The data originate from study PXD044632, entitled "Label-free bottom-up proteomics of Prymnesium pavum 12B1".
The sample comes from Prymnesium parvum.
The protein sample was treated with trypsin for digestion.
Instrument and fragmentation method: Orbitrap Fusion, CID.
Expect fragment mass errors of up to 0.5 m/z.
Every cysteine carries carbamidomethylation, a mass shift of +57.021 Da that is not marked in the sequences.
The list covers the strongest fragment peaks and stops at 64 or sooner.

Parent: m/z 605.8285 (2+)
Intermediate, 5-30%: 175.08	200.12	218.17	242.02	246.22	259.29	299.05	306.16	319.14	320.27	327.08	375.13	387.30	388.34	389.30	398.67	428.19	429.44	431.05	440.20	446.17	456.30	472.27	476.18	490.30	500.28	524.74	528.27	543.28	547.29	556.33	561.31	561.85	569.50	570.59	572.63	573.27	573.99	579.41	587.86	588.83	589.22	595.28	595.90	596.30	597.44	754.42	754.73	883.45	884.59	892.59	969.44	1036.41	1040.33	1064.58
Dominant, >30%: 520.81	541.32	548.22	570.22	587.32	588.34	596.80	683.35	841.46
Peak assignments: y2 = 218.17; y3 = 319.14; y4 = 456.30; y5 = 570.22; y6 = 683.35; y7 = 754.42; y8 = 841.46; y9 = 969.44; y10²⁺ = 520.81; y11²⁺ = 556.33; b3 = 242.02; b6 = 528.27; b9 = 892.59; b11 = 1064.58; y2-H2O = 200.12; y11-H2O²⁺ = 547.29; b5-NH3 = 440.20; a6 = 500.28; precursor-H2O²⁺ = 596.80
Candidate peptides:
#1 VAAQSAINHTAK (confidence 99%)
Modifications: none | Calculated mass: 1209.6466 Da | Mass error: -3.4 ppm | Intensity explained: 38% | Backbone bonds with an ion: 11 of 11 | Protein's organism: Prymnesium parvum | Measured neutral mass: 1209.642 Da | Order not shown by the fragments: none